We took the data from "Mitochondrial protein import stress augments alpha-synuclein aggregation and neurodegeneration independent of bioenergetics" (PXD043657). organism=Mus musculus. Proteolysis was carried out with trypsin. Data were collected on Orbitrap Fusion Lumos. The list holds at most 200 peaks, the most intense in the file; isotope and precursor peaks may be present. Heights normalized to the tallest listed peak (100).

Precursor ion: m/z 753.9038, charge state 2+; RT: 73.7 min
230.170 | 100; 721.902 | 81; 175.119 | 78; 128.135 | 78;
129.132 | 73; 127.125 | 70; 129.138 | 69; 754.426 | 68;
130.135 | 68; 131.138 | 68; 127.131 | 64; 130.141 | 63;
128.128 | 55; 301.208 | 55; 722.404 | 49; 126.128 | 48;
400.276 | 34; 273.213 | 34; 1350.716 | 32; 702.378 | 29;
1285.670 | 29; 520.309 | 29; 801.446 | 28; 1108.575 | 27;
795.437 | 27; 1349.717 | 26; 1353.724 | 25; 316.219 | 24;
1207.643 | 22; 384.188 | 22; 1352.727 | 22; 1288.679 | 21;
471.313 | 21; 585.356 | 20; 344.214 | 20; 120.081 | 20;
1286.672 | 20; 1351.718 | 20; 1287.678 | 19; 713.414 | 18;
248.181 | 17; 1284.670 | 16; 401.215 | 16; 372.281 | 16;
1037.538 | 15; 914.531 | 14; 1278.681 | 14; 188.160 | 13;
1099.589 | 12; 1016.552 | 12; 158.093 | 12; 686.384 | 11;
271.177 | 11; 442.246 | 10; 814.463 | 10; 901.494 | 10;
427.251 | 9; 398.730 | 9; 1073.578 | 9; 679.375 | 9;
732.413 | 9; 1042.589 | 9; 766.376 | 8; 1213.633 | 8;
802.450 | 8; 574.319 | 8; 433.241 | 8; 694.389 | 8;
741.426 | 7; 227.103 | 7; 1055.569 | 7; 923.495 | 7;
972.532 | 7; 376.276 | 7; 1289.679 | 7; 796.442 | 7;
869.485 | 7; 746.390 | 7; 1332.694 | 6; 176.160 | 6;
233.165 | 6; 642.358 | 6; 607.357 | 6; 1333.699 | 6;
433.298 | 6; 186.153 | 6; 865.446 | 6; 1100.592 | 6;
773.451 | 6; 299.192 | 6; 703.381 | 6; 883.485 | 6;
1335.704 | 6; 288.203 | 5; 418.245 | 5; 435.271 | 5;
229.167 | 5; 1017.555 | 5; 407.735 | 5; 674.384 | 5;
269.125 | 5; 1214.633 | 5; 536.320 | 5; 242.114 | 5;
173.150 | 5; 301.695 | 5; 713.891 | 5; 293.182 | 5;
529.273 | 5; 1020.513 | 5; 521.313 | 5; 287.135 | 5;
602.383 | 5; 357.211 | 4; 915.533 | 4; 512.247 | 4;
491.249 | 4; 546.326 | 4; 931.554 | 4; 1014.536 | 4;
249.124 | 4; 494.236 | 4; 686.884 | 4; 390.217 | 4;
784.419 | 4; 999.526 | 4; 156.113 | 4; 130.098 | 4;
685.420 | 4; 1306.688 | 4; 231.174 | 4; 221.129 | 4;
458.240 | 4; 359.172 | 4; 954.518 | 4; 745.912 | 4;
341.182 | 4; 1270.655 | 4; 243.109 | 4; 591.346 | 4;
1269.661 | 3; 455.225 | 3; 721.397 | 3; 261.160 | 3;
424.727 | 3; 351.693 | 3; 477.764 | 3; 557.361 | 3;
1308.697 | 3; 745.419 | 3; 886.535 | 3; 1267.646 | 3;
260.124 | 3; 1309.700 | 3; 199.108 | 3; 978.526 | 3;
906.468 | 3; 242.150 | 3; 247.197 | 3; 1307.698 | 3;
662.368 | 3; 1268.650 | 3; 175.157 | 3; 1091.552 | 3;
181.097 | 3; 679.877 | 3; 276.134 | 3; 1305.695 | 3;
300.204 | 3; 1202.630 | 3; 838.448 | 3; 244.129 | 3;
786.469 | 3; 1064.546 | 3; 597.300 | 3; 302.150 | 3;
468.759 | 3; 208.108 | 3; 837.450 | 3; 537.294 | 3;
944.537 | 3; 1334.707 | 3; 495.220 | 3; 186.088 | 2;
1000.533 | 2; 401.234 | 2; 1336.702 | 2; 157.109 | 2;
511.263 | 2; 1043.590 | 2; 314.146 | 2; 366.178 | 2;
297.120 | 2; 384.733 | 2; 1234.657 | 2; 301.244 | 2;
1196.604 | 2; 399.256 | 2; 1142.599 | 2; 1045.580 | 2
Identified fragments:
- y1 +R, 175.119
- y3 +PE, 401.215
- y4 +Q, 529.273
- y5 +I, 642.358
- y6 +V, 741.426
- y7 +Q, 869.485
- y8 +F, 1016.552
- b1 +(+229.16)-N, 344.214
- b2 +M(+15.99), 491.249
- b4 +FQ, 766.376
- b5 +V, 865.446
- b6 +I, 978.526
- b9 +QPE, 1332.694
- y1-H2O, 157.109
- y1-NH3, 158.093
- y2-NH3, 287.135
- y3-NH3, 384.188
- y4-H2O, 511.263
- y4-NH3, 512.247
- y8-NH3, 999.526
- y9-CH4SO, 1099.589
- b2-CH4SO, 427.251
- b3-CH4SO, 574.319
- b4-CH4SO, 702.378
- b5-CH4SO, 801.446
- b6-CH4SO, 914.531
- b7-CH4SO, 1042.589
- a1, 316.219
- a5, 837.450
- p-CH4SO 2+, 721.902
- immonium F, 120.081
- intact tag, 230.170
- tag reporter, 126.128
- tag reporter, 127.125
- tag reporter, 127.131
- tag reporter, 128.128
- tag reporter, 128.135
- tag reporter, 129.132
- tag reporter, 129.138
- tag reporter, 130.135
- tag reporter, 130.141
- tag reporter, 131.138
- intact tag 13C, 231.174
- b4-CH4SO 13C, 703.381
- p-CH4SO 2+ 13C, 722.404
- b5-CH4SO 13C, 802.450
- a5 13C, 838.448
- b6-CH4SO 13C, 915.533
- y8-NH3 13C, 1000.533
- y8 13C, 1017.555
- b7-CH4SO 13C, 1043.590
- y9-CH4SO 13C, 1100.592
- b9 13C, 1333.699
- b9 13C2, 1334.707
Top hit: (+229.16)-NM(+15.99)FQVIQPER (0.99)
Modified residues: a TMT 6/10/11-plex tag on the N-terminus and oxidation on M2
Explained intensity: 53%
Bond coverage: 8 of 9
From protein: Ras GTPase-activating protein 3 (Rasa3, Q60790)
Protein positions: 644-653
Organism: Mus musculus
Order not fixed by the main ion series: P8-E9